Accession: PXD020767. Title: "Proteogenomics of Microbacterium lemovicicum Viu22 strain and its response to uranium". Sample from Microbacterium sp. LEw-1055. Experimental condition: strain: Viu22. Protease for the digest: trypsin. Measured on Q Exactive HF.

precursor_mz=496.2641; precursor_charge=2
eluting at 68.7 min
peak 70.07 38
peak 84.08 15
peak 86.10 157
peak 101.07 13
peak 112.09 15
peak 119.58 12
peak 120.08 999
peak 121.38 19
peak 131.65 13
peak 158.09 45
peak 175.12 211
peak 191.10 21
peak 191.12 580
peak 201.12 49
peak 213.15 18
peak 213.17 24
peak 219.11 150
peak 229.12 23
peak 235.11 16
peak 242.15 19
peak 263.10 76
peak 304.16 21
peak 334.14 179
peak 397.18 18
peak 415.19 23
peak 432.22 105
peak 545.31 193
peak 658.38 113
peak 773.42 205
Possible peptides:
- AFDLLQER	99%
Modifications: none
Share of listed intensity explained: 95%
Cleavages seen: 6 of 7
Observed mass: 990.514 Da
Peak labels:
immonium F: 120.08
a2: 191.12
y1: 175.12
y6: 773.42
y4: 545.31
b3: 334.14
immonium L/I: 86.10
b2: 219.11
y5: 658.38
y3: 432.22
internal FD: 263.10
internal DL-CO: 201.12
y1-NH3: 158.09
internal DL: 229.12
y3-NH3: 415.19
y2: 304.16
internal LQ: 242.15
internal FD-CO: 235.11
immonium R-NH3: 112.09
immonium Q: 101.07